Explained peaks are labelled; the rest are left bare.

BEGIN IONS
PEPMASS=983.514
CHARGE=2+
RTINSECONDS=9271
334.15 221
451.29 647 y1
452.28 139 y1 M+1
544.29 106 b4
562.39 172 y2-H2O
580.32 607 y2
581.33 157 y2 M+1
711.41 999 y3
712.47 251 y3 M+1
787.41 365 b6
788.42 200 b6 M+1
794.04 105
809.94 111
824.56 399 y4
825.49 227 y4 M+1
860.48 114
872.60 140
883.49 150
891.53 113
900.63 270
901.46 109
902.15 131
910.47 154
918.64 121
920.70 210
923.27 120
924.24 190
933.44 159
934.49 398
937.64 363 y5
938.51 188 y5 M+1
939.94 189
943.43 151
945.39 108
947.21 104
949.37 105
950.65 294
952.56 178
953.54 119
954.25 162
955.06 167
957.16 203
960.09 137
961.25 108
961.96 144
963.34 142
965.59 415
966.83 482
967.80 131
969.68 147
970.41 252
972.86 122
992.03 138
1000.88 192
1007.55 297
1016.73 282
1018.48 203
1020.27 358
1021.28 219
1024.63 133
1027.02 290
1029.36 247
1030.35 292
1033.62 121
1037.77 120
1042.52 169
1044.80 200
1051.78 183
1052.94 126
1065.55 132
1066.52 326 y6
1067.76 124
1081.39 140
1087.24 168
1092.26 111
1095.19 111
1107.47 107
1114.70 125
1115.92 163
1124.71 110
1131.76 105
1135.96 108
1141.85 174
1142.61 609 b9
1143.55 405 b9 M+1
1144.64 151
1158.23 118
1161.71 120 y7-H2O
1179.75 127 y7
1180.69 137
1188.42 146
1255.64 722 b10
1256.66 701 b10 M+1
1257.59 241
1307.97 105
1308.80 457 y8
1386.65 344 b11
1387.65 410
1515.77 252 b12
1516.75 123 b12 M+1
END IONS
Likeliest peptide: [+42.0106]-MEQLNELELLMEK[+304.2071], confident
PTMs: acetylation on the N-terminus and a TMTpro tag on K13
Intensity explained: 40%
Bonds covered: 9 of 12
Protein: DNA replication ATP-dependent helicase/nuclease DNA2 (DNA2, P51530)
Organism: Homo sapiens

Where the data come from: The sample was taken from Homo sapiens. Sample details: strain: HEK293A; material: cells; extract: streptavidin pulldown of biotinylated proteins; multiplexed conditions: Galphaq(Q209L)-TurboID, Galphaq(wild type)-TurboID, TurboID-CaaX control. Cleavage enzyme: trypsin. Spectra were acquired by CID fragmentation; the instrument was Orbitrap Fusion. Fragment masses are of low resolution, good to about 0.5 m/z.